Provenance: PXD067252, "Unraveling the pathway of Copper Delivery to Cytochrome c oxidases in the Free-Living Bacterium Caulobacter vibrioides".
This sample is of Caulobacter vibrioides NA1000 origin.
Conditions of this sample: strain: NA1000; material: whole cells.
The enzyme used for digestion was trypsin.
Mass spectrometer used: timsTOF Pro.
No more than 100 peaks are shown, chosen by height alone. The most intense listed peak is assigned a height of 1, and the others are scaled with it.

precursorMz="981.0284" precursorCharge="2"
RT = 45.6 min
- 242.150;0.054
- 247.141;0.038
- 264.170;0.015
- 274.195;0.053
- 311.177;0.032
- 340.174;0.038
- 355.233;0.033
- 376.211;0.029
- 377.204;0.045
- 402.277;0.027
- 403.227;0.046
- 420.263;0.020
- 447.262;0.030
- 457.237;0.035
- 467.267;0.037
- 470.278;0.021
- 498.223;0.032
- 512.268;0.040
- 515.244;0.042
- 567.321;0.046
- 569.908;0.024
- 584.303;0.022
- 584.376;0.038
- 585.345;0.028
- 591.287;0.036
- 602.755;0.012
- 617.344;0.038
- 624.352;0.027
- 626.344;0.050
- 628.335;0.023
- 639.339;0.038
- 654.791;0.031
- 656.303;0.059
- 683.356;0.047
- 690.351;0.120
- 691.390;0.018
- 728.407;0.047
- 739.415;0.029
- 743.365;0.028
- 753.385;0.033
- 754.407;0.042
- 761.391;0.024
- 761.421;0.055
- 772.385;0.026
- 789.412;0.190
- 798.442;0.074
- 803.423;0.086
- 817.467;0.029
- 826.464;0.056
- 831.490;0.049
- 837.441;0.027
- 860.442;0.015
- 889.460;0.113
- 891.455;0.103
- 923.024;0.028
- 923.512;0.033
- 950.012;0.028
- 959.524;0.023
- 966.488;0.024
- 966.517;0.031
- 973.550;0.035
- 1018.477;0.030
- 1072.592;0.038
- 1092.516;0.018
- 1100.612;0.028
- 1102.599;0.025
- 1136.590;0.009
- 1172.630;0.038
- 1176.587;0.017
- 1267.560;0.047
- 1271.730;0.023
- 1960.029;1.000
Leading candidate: VFVTDQVAIVAGATWGQAK (99%)
Chemical formula: C90H141N23O26
Calculated monoisotopic mass: 1960.0418 Da
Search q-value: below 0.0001
Protein: TonB dependent receptor (CCNA_03615, A0A0H3CDK2)
Residues: 398-416
Protein's organism: Caulobacter vibrioides
Observed mass: 1960.042 Da
Marked peaks:
- b2+, 247.141
- y4+, 403.227
- b4+, 447.262
- b6+, 690.351
- y14-H2O++, 691.390
- y7+, 761.391
- a7+, 761.421
- b7-NH3+, 772.385
- b7+, 789.412
- b8+, 860.442
- y9+, 889.460
- b9+, 973.550
- b10+, 1072.592
- y12+, 1172.630
- y13+, 1271.730